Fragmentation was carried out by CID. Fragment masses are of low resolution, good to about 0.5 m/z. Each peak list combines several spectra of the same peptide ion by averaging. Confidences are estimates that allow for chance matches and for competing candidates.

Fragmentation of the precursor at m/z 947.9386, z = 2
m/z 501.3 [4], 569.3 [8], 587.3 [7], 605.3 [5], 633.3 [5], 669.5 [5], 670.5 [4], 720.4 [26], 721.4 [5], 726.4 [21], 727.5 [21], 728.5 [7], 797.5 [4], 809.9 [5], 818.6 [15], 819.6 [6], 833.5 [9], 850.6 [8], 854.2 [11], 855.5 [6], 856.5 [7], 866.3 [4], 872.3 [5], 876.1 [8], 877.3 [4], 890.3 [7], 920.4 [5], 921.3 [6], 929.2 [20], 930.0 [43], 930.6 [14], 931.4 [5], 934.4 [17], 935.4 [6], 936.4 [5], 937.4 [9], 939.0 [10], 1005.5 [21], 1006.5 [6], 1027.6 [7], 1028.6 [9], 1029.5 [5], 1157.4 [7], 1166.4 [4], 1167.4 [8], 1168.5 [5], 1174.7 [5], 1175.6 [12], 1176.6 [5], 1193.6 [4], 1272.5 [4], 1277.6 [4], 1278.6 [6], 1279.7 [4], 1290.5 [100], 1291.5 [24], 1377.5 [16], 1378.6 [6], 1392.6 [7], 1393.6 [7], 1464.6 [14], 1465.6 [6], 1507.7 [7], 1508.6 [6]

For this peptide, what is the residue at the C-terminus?
Arginine, i.e. R.

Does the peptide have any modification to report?
The answer is no.

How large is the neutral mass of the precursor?
Neutral mass: 1893.863 Da; formula: (m/z − 1.00728) × 2.

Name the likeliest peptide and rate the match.
1) STLESSPGMATLSEEEAR 99%

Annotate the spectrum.
587.3 b6-H2O, 605.3 b6, 633.3 y5, 720.4 y6, 721.4 y6 isotope, 797.5 y15++, 833.5 y7, 854.2 y16++, 872.3 b9-H2O, 890.3 b9, 934.4 y8, 935.4 y8 isotope, 939.0 precursor-H2O++, 1005.5 y9, 1006.5 y9 isotope, 1157.4 b12-H2O, 1175.6 b12, 1193.6 y11, 1272.5 y12-H2O, 1290.5 y12, 1291.5 y12 isotope, 1377.5 y13, 1378.6 y13 isotope, 1464.6 y14, 1465.6 y14 isotope

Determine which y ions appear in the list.
y5, y6, y7, y8, y9, y11, y12, y13, y14, y15 and y16.

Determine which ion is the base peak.
m/z 1290.5 is labelled y12, which refers to the last 12 residues (PGMATLSEEEAR), charge 1+.

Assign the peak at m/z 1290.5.
What appears at m/z 1290.5 is y12, namely the last 12 residues (PGMATLSEEEAR), charge 1+.